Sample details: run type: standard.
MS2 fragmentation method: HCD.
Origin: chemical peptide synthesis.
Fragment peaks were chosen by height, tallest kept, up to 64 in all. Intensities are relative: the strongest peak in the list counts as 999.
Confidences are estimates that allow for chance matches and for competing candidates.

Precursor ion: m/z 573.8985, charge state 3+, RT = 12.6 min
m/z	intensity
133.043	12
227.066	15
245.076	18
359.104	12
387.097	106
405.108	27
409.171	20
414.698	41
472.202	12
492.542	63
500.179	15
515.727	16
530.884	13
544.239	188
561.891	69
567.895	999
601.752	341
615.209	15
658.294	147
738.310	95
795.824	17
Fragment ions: 567.895 parent-H2O^3+, 601.752 y10^2+, 544.239 y9^2+, 658.294 y11^2+, 387.097 b3-H2O, 738.310 y12^2+, 492.542 y12^3+, 414.698 y6^2+, 405.108 b3, 245.076 b2, 795.824 y13^2+, 515.727 y8^2+, 227.066 b2-H2O, 615.209 b5-H2O, 500.179 b4-H2O, 530.884 y13^3+, 133.043 C(cam) immonium
What it could be:
1. EDC(cam)LDGSDERHC(cam)AR (99%)
Chemical formula: C64H102N24O28S2
Monoisotopic mass: 1718.6737 Da
Matched intensity: 95%